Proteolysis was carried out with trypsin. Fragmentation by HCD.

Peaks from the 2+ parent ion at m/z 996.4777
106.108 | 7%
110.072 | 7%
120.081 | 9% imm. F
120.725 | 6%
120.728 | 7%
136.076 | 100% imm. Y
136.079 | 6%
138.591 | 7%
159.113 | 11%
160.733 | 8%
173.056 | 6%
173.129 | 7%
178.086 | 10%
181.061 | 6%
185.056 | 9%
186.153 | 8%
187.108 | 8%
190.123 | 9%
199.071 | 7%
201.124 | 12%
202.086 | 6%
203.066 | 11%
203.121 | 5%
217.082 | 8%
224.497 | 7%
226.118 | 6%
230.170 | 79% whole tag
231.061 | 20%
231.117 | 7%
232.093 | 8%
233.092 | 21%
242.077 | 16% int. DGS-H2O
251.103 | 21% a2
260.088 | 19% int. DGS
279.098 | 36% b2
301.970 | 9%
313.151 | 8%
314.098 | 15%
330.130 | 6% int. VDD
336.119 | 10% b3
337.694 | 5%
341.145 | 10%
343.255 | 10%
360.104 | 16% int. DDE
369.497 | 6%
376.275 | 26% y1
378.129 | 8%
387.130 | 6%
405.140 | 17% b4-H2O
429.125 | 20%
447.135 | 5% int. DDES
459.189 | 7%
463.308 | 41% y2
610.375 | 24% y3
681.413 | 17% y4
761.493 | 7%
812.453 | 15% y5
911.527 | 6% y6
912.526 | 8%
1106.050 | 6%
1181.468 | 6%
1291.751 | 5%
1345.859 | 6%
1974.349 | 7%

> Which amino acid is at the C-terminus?
K, lysine.

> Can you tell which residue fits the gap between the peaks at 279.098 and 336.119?
Gap 57.021: glycine (G), residue mass 57.021.

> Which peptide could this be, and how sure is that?
  YDGSVDDESIVMAFSK[TMT6plex] | 99%

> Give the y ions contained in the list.
y1, y2, y3, y4, y5 and y6.

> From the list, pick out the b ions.
b2 and b3.